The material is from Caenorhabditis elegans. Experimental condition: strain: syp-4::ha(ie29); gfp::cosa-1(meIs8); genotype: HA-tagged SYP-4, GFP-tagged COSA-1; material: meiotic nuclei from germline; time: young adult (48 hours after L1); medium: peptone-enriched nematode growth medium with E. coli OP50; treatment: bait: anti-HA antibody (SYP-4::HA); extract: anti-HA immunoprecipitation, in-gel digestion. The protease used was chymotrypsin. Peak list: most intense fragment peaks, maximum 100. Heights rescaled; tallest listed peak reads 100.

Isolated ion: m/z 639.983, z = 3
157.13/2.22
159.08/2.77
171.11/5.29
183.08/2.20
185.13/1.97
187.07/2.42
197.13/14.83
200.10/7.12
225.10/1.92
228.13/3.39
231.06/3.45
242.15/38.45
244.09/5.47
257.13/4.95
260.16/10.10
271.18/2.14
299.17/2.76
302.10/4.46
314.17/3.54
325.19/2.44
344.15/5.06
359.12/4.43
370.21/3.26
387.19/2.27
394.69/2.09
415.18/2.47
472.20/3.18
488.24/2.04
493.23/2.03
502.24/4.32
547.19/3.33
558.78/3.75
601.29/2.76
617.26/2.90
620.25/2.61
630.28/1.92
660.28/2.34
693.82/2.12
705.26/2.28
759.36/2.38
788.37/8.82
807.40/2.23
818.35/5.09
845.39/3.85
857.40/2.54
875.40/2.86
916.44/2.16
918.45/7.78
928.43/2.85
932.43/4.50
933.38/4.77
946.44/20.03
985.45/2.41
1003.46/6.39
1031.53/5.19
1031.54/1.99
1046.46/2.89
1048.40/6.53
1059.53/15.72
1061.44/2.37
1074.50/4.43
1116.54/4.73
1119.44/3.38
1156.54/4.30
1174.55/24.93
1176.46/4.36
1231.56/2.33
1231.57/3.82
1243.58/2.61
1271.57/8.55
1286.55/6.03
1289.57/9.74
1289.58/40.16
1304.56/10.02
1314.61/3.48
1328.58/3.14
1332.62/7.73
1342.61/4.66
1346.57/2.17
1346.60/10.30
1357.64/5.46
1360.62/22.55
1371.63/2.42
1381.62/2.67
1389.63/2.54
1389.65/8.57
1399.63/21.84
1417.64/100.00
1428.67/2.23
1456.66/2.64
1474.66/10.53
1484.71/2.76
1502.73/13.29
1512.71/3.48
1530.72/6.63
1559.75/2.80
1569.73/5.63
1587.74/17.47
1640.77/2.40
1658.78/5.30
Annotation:
internal AL-CO: 157.13
internal SA: 159.08
internal GL: 171.11
internal AL: 185.13
internal DA: 187.07
internal AQ: 200.10
internal GLG: 228.13
internal DD: 231.06
y2-H2O: 242.15
internal DAG: 244.09
internal GAQ: 257.13
y2: 260.16
internal AGLG: 299.17
internal DDA: 302.10
y3-NH3: 314.17
internal LDD: 344.15
internal DDAG: 359.12
y4-H2O: 370.21
internal DSAL: 387.19
b6(2+): 394.69
internal ALDD: 415.18
internal DRC[Carbamidomethyl]D: 547.19
b6: 788.37
b7-H2O: 857.40
b7: 875.40
a8: 918.45
b8-H2O: 928.43
b8: 946.44
a9: 1031.53
b9: 1059.53
b10-H2O: 1156.54
b10: 1174.55
b11-H2O: 1271.57
b11: 1289.58
a12: 1332.62
b12-H2O: 1342.61
b12: 1360.62
a13: 1389.65
b13-H2O: 1399.63
b13: 1417.64
a14: 1502.73
b14-H2O: 1512.71
b14: 1530.72
a15: 1559.75
b15-H2O: 1569.73
b15: 1587.74
b16-H2O: 1640.77
b16: 1658.78
Putative IDs:
1. KIDRC[Carbamidomethyl]DSALDDAGLGAQL 99%
Chemical formula: C78H132N24O30S
Theoretical neutral mass: 1916.9262 Da
Bonds covered: 11 of 17
Taxon: Caenorhabditis elegans
Cleavage: one end was not made by the enzyme
Order taken from the database: K1-D6, Q17-L18